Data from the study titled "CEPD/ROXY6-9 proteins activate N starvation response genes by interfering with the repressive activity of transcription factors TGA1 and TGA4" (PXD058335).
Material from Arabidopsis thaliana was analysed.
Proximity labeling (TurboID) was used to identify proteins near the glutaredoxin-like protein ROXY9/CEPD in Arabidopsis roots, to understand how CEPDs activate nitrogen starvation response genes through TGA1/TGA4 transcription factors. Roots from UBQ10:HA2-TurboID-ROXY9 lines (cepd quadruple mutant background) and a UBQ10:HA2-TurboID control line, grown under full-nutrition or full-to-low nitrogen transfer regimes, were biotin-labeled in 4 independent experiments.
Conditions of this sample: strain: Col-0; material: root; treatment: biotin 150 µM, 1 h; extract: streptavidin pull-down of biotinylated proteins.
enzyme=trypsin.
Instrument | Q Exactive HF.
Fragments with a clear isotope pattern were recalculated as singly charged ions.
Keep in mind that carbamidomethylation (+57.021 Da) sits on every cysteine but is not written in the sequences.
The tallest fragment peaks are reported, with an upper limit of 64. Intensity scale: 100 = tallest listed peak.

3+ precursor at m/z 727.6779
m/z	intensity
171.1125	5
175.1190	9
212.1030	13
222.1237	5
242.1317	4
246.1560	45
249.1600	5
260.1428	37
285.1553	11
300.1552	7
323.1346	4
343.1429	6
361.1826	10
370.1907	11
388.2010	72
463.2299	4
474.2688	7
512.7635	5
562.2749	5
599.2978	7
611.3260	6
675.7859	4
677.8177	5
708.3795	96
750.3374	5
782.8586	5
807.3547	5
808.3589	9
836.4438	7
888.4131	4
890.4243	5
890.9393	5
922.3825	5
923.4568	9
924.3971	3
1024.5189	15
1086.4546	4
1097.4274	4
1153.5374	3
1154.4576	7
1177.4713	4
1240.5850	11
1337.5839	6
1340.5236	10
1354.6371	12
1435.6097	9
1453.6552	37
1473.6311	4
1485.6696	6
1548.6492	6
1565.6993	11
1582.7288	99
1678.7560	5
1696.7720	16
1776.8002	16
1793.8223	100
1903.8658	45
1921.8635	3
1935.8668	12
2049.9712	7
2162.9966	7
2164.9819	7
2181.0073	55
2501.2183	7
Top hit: MKQPNPMNSETSQPHLDAR
Est. probability: 99%
PTMs: none | Theoretical neutral mass: 2180.0103 Da | Cleavages seen: 17 of 18 | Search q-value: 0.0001
Assigned peaks: 175.12 -> y1, 212.10 -> int. PN, 242.13 -> b2-H2O, 246.16 -> y2, 260.14 -> b2, 300.16 -> b5^2, 343.14 -> int. NPM, 361.18 -> y3, 370.19 -> b3-H2O, 388.20 -> b3, 463.23 -> int. PHLD, 474.27 -> y4, 512.76 -> y9^2, 599.30 -> b5, 611.33 -> y5, 677.82 -> y12^2, 708.38 -> y6, 782.86 -> y14-H2O^2, 836.44 -> y7, 888.41 -> y16-H2O^2, 923.46 -> y8, 924.40 -> b8-NH3, 1024.52 -> y9, 1240.59 -> y11, 1354.64 -> y12, 1473.63 -> b13, 1485.67 -> y13, 1565.70 -> y14-NH3, 1582.73 -> y14, 1678.76 -> y15-H2O, 1696.77 -> y15, 1776.80 -> y16-NH3, 1793.82 -> y16, 1903.87 -> y17-H2O, 1921.86 -> y17, 1935.87 -> b17, 2049.97 -> y18, 2181.01 -> precursor